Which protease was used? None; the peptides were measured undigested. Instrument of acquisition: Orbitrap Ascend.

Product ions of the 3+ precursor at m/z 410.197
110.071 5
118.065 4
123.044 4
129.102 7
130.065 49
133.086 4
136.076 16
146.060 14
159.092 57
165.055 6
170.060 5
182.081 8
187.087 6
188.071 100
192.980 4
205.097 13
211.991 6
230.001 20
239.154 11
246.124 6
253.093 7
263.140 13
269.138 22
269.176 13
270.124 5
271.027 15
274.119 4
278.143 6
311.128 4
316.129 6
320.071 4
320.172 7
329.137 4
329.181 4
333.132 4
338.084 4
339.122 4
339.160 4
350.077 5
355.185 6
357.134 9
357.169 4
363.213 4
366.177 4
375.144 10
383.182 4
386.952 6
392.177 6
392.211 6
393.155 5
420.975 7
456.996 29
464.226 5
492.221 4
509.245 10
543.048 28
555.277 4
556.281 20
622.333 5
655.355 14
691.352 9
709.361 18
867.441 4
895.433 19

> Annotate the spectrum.
- 110.07: immonium H
- 159.09: immonium W
- 187.09: y1-H2O
- 205.10: y1
- 239.15: b2-H2O
- 246.12: b4-H2O 2+
- 316.13: y2-H2O
- 355.19: b6 2+
- 366.18: internal DHL
- 492.22: b4-NH3
- 509.25: b4
- 622.33: b5
- 691.35: b6-H2O
- 709.36: b6
- 867.44: a7
- 895.43: b7

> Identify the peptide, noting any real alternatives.
* KQDHLSWEW (firm, 99%)

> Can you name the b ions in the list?
b4, b5, b6 and b7.

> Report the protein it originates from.
Rho GDP-dissociation inhibitor 2 (ARHGDIB, P52566), residues 183 to 191.